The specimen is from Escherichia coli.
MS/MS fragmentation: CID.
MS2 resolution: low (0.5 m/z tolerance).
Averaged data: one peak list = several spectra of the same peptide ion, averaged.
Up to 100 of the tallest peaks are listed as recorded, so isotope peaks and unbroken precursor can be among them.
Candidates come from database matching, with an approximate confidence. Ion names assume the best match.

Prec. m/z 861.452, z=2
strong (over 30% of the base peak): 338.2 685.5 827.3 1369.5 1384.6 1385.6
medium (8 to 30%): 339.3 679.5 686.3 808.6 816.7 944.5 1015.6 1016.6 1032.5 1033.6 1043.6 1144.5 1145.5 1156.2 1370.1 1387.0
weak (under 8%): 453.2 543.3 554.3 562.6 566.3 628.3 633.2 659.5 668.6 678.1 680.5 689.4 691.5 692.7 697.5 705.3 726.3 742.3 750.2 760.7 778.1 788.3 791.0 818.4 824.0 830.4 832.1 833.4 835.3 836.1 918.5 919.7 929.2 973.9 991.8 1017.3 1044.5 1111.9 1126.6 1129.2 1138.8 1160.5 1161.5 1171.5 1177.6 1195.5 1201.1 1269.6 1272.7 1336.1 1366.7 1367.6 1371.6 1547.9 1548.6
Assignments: y2 = 338.2, y3 = 453.2, y4 = 566.3, y5 = 679.5, y5 13C = 680.5, y11²⁺ = 685.5, b6-H2O = 689.4, y6 = 816.7, y7 = 944.5, y8 = 1015.6, y8 13C = 1016.6, b9 = 1043.6, b9 13C = 1044.5, y9-H2O = 1126.6, y9 = 1144.5, y9 13C = 1145.5, b11 = 1269.6, y10 = 1272.7, b12-H2O = 1366.7, b12-NH3 = 1367.6, y11 = 1369.5, b12 = 1384.6, b12 13C = 1385.6, b13 = 1547.9
Possible peptides:
* Q(-17.03)LKPQEAQHLLDYR (confidence 0.99)
Monoisotopic mass: 1720.8897 Da | Share of listed intensity explained: 60% | Cleavages seen: 11 of 13 | Protein's organism: Escherichia coli | Order taken from the database: Q1-K3